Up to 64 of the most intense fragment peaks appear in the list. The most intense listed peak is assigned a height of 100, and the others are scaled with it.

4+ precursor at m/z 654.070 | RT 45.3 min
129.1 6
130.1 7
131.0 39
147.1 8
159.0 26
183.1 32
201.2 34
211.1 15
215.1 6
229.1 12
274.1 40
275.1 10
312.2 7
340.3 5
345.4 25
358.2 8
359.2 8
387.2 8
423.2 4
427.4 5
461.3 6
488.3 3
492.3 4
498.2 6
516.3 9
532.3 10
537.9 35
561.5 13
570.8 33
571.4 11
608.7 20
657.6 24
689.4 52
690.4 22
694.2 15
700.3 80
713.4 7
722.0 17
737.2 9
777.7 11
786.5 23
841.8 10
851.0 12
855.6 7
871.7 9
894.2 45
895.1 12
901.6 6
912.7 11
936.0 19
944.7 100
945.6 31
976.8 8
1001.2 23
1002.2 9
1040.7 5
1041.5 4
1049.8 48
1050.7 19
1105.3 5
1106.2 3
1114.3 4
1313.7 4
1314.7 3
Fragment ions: 129.1 = y1-H2O, 130.1 = y1-NH3, 131.0 = a2, 147.1 = y1, 274.1 = b3, 359.2 = a4, 387.2 = b4, 461.3 = y3, 488.3 = a5, 498.2 = b5-H2O, 516.3 = b5, 532.3 = y4, 608.7 = y9++, 657.6 = y10++, 700.3 = y17+++, 722.0 = y11++, 777.7 = y12-H2O++, 786.5 = y12++, 894.2 = y14++, 944.7 = y15++, 976.8 = b17++, 1001.2 = y16++, 1040.7 = y17-H2O++, 1049.8 = y17++, 1105.3 = y18-H2O++, 1114.3 = y18++, 1313.7 = y10, 1314.7 = y10 iso1
Interpretation: SADLEPITSQEEPVRYHEAWQK, near certain
Mods: none
Calculated monoisotopic mass: 2612.2507 Da
Explained intensity: 51%
Bonds covered: 14 of 21
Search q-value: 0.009
From protein: CTP synthase 1 (CTPS1, P17812)
Position in protein: 339-360
Protein's organism: Homo sapiens
Measured neutral mass: 2612.251 Da
Order taken from the database: S1-D3, S9-Q10, V14-H17, W20-Q21

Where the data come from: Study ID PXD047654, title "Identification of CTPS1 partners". The sample was prepared from Homo sapiens. Sample details: strain: HEK293T; material: cells; extract: GFP-Trap immunoprecipitate, on-bead tryptic digest. Peptides were generated by digestion with trypsin. Run on Orbitrap Fusion, fragmented with HCD. MS2 resolution: low (0.5 m/z tolerance).